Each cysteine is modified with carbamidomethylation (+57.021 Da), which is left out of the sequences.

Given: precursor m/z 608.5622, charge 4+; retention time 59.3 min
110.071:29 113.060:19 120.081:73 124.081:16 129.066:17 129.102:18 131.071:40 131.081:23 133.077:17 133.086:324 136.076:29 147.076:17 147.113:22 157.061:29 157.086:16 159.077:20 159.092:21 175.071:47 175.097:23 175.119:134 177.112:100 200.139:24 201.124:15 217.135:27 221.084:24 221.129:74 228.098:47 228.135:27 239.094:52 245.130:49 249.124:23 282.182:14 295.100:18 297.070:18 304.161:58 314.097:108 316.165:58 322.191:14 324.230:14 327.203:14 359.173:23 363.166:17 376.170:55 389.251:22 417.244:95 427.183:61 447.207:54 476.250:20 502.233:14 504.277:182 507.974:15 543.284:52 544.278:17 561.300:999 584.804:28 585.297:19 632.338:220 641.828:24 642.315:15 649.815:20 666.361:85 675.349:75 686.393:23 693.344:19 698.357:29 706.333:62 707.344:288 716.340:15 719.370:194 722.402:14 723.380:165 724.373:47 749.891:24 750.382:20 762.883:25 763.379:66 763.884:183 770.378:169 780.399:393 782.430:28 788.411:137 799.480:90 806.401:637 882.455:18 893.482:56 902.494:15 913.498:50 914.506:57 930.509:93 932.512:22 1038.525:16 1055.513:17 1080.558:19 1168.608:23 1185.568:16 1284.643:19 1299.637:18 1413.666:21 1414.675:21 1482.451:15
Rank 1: MPFAWTAIHLMNIVSSAGSLER (very high)
PTMs: none | Chemical formula: C109H171N29O30S2 | Monoisotopic mass: 2430.2188 Da | Protein match: Dedicator of cytokinesis protein 7 (DOCK7, Q96N67) | Order taken from the database: M1-F3, W5-H9
Peak identities: Imm-H 110.071, Imm-F 120.081, internal AG 129.066, internal SA-CO 131.081, internal SS-CO 147.076, internal SS-H2O 157.061, internal SA 159.077, Imm-W 159.092, internal SS 175.071, y1+ 175.119, internal NI-CO 200.139, internal SL 201.124, internal PF-CO 217.135, internal NI 228.135, internal PF 245.130, y2+ 304.161, internal PFA 316.165, internal NIV 327.203, internal AWT 359.173, b3+ 376.170, y3+ 417.244, b4+ 447.207, y4+ 504.277, y5-H2O+ 543.284, y5-NH3+ 544.278, y5+ 561.300, b10++ 584.804, y6+ 632.338, b12++ 707.344, y7+ 719.370, b13++ 763.884, y8+ 806.401, b9+ 1055.513, b10+ 1168.608, b11+ 1299.637

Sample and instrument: The sample comes from Homo sapiens. Protease used: trypsin. Fragmentation technique: HCD.